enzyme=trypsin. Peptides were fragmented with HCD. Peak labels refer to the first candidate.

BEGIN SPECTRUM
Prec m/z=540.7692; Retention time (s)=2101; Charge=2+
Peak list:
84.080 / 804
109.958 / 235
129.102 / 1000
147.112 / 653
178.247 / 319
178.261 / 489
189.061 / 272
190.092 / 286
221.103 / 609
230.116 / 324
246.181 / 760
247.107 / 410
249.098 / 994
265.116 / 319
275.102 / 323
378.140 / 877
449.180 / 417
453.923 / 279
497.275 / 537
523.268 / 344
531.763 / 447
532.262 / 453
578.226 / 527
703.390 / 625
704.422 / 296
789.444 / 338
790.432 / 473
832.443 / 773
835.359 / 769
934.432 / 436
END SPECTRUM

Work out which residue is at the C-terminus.
K = lysine.

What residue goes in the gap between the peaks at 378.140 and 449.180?
That is a gap of 71.040, so it matches alanine (A) (residue mass 71.037).

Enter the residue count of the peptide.
Length: 9 residues.

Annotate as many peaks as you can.
immonium K-17 84.080, y1-18 129.102, y1 147.112, a2 221.103, y2 246.181, b2 249.098, b3 378.140, b4 449.180, p-18^2+ 531.763, p-17^2+ 532.262, b5 578.226, y6 703.390, y7 832.443, b7 835.359, b8 934.432

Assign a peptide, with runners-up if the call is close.
[Gln->pyro-Glu]-QHEAEKEVK, probability 0.99

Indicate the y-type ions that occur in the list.
y1, y2, y6 and y7.

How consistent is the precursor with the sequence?
Referenced to the computed m/z of 540.7696, the error is -0.8 ppm.

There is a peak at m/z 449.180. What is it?
m/z 449.180 = b4; the first 4 residues (QHEA), charge 1+.